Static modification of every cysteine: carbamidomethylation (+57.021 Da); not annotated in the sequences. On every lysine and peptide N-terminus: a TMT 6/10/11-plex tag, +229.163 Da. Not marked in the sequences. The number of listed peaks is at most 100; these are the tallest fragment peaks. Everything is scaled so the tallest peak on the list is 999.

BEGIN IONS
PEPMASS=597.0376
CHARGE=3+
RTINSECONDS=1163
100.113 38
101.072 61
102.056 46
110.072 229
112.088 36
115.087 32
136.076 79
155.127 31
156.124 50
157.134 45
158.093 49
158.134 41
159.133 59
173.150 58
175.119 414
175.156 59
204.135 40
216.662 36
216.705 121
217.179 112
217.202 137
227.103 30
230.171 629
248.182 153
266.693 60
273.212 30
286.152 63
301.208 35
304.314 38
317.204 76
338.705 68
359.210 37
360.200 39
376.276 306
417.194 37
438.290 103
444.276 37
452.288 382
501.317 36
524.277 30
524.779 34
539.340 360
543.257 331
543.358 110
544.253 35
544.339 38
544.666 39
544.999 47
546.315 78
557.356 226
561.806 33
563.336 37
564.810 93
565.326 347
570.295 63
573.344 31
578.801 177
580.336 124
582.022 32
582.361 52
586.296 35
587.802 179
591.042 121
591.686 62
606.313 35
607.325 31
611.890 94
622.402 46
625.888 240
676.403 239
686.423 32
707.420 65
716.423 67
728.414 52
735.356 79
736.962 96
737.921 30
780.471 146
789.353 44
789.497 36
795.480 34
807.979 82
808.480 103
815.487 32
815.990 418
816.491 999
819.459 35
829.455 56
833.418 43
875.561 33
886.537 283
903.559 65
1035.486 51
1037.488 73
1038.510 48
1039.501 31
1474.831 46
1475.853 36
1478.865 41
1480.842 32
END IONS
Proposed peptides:
- STQKPLHYK, 99%
Modifications: only the fixed ones | Molecular formula: C74[13C]12H140N17[15N]3O20 | Matched intensity: 35% | Cleavages seen: 8 of 8 | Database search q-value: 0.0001 | Protein: Peptidyl-prolyl cis-trans isomerase G (Ppig, O55035) | Taxon: Rattus norvegicus | Neutral mass: 1788.091 Da
Peak annotations: y1+ 376.276, y2+ 539.340, y3+ 676.403, y3++ 338.705, y4+ 789.497, y5+ 886.537, y6++ 622.402, y7++ 686.423, y8++ 736.962, b1+ 317.204, b3+ 546.315, b4+ 903.559, b4++ 452.288, b6++ 557.356, b7++ 625.888, b8++ 707.420, parent-H2O+++ 591.042, Imm-Q 101.072, Imm-H 110.072, Imm-Y 136.076, intact tag 230.171

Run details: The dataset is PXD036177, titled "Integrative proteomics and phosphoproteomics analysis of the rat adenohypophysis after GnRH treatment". The sample comes from Rattus norvegicus. Sample conditions: material: adenohypophysis; multiplexed conditions: negative control and GnRH (gonadorelin) treated. Proteins were proteolysed with trypsin. The instrument in this experiment was Q Exactive HF; ions were fragmented by HCD.